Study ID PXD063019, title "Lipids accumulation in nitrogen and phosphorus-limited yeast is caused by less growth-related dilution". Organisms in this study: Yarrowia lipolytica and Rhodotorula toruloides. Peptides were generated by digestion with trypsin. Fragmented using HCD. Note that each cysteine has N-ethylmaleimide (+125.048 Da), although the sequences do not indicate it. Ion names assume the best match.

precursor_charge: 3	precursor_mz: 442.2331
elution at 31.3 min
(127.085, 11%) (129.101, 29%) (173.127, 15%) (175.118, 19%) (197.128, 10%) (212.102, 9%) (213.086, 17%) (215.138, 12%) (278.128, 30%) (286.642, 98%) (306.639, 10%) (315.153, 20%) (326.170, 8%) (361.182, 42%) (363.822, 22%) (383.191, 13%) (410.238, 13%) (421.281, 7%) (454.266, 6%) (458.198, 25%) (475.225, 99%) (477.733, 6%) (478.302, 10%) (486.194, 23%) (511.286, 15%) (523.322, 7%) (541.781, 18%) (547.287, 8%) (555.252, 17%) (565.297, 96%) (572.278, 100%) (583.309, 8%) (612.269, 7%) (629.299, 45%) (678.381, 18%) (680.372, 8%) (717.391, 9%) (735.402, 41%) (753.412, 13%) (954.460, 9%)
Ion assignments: {"175.118": "y1", "212.102": "int(PN)", "213.086": "int(PD)", "215.138": "a2", "278.128": "y5-17^2", "286.642": "y5^2", "306.639": "y6-17^2", "315.153": "y6^2", "326.170": "int(PDL)", "361.182": "y3", "383.191": "int(PDLG)", "454.266": "int(LKPD)", "458.198": "y4-17", "475.225": "y4", "477.733": "y9^2", "541.781": "y10^2", "555.252": "y5-17", "565.297": "b5-18", "572.278": "y5", "583.309": "b5", "612.269": "y6-17", "629.299": "y6", "678.381": "b6-18", "735.402": "b7-18", "753.412": "b7", "954.460": "y9"}
Proposed sequence: ELKPDLGPNGER, probability 99%
Molecular formula: C56H93N17O20 | Bonds covered: 8 of 11 | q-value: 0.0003 | Source protein: Imidazole glycerol phosphate synthase hisHF (FGENESH: predicted gene_1.639, A0A0K3C7J2) | Position in protein: 491-502 | Protein's organism: Rhodotorula toruloides | Neutral mass: 1323.677 Da | Residues the ladder does not order: E1-L2, P4-D5, G10-E11